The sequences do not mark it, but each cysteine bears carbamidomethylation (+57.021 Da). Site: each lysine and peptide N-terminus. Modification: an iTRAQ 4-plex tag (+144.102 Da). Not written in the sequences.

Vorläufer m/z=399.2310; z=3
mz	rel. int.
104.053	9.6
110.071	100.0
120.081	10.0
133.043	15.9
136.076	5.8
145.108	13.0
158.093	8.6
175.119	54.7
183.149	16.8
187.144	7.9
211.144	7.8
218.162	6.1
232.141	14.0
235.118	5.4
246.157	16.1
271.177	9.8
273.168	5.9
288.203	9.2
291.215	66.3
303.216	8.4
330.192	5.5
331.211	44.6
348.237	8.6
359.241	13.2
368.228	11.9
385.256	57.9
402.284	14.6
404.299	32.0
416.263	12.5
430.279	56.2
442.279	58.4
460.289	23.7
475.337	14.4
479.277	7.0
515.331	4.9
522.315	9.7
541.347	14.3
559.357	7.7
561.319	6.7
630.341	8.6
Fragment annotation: {"y_1": 291.215, "y_2": 404.299, "y_3": 475.337, "b_1": 232.141, "b_2": 331.211, "b_3": 430.279, "b_4": 561.319, "a_2": 303.216, "a_3": 402.284, "immonium M": 104.053, "immonium C(cam)": 133.043, "intact tag": 145.108}
Candidates, best first: {"SVVMCALK": "99%"}
Precursor error: +0.3 ppm
Protein: F-actin-capping protein subunit alpha-3 (Capza3, P70190)
Taxon: Mus musculus
Neutral mass: 1194.671 Da

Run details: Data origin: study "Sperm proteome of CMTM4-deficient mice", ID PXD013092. In terms of species, the sample is from Mus musculus. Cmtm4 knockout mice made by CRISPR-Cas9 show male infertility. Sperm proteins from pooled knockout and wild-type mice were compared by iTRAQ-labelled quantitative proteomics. The sample: material: sperm; itraq mix: Cmtm4 knockout and wild type. The proteins underwent trypsin digestion. These spectra were measured on Q Exactive.